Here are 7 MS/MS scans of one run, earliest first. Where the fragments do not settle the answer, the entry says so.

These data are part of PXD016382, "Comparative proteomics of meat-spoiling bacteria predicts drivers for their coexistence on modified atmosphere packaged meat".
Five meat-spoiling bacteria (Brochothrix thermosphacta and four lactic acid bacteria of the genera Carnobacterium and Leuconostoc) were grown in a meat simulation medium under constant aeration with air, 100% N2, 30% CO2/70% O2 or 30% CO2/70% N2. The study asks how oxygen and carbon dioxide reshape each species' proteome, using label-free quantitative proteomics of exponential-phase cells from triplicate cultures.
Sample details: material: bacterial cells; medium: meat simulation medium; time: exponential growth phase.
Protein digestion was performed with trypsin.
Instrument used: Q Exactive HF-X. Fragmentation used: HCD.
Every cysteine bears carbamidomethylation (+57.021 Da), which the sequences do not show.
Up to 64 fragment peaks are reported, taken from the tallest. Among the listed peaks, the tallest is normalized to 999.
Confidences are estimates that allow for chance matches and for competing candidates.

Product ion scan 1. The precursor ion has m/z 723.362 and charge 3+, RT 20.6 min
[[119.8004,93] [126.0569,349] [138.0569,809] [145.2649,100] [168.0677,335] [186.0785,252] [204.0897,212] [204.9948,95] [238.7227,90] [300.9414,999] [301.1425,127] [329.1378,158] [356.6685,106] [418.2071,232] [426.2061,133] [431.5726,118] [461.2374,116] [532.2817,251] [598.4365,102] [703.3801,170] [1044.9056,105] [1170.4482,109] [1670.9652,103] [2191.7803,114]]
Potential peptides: not identified

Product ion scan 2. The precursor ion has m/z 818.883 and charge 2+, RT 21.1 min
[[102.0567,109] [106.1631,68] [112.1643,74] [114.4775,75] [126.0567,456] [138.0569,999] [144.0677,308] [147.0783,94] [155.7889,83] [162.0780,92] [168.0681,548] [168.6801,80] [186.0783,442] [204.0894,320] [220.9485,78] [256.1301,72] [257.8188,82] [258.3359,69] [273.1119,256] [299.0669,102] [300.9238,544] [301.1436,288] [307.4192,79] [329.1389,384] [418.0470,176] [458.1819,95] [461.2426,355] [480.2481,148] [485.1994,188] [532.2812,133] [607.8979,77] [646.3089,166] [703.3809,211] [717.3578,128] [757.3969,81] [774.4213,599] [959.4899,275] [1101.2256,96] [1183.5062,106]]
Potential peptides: unassigned

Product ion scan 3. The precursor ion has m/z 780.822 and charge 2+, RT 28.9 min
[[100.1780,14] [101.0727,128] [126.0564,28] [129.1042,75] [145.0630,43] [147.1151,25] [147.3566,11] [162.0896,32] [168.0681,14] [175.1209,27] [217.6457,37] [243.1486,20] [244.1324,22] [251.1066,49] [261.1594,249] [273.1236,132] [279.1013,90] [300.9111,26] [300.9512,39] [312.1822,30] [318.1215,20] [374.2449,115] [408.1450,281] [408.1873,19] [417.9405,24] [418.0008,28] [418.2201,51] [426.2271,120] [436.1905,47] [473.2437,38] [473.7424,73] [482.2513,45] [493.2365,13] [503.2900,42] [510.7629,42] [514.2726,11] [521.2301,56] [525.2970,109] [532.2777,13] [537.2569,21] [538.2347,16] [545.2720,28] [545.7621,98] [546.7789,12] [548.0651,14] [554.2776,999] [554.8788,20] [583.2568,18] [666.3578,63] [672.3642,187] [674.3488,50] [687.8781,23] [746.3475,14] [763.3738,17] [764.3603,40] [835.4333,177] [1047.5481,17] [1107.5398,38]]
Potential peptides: not identified

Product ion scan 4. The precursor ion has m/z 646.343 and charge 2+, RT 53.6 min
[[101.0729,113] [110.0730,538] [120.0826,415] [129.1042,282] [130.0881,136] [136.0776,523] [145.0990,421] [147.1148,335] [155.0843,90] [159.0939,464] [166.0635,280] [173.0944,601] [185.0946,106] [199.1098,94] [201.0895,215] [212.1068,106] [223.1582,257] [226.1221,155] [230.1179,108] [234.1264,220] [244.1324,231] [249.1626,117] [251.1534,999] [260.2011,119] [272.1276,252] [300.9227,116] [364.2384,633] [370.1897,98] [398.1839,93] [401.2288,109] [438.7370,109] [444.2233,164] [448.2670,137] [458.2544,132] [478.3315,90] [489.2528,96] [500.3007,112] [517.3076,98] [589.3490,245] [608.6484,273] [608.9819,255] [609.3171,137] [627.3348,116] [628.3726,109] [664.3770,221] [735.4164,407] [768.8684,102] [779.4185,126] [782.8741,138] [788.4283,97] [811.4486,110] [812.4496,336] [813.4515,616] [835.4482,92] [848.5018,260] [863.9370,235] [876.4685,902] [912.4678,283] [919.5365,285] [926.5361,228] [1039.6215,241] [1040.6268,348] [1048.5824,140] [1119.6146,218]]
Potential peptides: unknown

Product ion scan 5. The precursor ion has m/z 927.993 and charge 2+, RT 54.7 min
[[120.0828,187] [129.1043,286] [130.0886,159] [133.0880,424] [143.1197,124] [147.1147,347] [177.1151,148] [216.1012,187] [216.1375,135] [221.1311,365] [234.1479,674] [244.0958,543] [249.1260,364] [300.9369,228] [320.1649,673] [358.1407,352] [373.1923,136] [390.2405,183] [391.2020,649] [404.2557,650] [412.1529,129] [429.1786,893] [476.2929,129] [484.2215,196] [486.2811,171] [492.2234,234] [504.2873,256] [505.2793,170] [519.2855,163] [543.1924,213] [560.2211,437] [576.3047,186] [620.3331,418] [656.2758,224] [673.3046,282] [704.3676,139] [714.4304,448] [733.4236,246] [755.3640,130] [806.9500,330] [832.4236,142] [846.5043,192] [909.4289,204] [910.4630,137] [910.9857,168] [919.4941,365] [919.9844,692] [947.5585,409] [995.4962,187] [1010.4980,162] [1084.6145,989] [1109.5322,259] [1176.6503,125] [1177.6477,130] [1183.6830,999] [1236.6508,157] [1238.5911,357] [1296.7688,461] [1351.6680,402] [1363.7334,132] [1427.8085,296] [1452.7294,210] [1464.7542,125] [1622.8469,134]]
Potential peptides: unidentified

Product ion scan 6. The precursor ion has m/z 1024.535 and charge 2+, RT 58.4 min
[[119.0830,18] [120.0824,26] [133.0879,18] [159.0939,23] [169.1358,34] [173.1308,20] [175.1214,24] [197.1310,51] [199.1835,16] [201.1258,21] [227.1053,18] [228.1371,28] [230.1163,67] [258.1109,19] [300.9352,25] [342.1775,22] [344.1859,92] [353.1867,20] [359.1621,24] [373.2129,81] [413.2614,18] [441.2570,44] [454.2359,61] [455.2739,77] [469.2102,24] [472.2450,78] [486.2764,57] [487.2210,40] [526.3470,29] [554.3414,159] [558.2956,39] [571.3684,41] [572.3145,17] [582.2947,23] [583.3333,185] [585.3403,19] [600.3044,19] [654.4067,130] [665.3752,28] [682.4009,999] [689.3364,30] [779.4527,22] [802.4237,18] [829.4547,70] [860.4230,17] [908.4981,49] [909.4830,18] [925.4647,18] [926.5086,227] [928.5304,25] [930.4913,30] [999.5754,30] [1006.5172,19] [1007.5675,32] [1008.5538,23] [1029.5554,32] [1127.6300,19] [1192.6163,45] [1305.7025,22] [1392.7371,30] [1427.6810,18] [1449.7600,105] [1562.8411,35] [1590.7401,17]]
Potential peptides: no peptide assigned

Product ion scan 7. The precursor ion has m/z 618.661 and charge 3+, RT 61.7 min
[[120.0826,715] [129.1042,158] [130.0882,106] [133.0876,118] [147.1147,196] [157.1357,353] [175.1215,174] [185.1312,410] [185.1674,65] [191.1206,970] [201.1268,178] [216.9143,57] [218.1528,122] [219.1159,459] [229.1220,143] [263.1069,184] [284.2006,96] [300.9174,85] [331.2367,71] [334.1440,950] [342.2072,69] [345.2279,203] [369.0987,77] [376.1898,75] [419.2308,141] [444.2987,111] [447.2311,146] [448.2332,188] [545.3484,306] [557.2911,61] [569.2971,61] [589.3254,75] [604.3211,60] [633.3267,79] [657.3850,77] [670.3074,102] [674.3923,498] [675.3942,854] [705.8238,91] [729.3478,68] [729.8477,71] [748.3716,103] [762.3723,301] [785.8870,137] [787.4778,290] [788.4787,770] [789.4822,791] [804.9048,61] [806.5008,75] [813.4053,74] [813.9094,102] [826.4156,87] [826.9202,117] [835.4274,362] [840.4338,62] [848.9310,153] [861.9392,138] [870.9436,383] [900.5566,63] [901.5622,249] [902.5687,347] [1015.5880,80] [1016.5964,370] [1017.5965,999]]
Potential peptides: no reliable match